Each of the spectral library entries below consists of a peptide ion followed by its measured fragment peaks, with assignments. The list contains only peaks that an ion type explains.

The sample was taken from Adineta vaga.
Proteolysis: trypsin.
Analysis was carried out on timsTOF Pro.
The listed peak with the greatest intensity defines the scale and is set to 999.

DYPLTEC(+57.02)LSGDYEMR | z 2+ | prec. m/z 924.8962
376.150 86 b3
489.235 68 b4
590.282 59 b5
598.263 70 y4
701.314 66 b6-H2O
770.314 135 y6
776.843 121 y13-H2O^2+
785.849 999 y13^2+
857.349 239 y7
970.429 84 y8
1130.465 137 y9
1259.505 88 y10
1360.552 129 y11
Confidence: 99%